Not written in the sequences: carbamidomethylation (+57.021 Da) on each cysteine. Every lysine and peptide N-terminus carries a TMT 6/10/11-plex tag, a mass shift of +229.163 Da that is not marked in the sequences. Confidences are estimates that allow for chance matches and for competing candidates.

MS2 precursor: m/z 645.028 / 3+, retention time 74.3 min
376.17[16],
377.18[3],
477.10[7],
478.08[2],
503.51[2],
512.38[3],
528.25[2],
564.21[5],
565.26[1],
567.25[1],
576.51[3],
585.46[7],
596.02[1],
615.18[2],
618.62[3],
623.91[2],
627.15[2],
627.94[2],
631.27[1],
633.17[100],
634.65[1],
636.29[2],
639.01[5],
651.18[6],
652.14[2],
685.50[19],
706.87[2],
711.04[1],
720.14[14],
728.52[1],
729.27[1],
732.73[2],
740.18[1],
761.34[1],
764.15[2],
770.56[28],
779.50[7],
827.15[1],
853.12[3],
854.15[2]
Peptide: ESFFISTQLSSTK
Confidence in the match: very high, 99%
Calculated mass: 1932.0610 Da
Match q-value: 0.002
Protein: Dedicator of cytokinesis protein 3 (Dock3, Q8CIQ7)
Residues: 589-601
Taxon: Mus musculus
Order not shown by the fragments: E1-L9
Ions assigned:
376.17,y1
377.18,y1 M+1
477.10,y2
478.08,y2 M+1
564.21,y3
565.26,y3 M+1
633.17,y4-H2O or b9-H2O++
651.18,y4
652.14,y4 M+1
685.50,b10++
720.14,b11-H2O++ or b11-NH3++
770.56,b12-H2O++

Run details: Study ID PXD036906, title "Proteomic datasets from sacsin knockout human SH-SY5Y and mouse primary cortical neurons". Organism(s): Mus musculus. Digestion enzyme: trypsin. Fragmentation by CID. Fragments were measured at unit resolution, so match them within 0.5 m/z.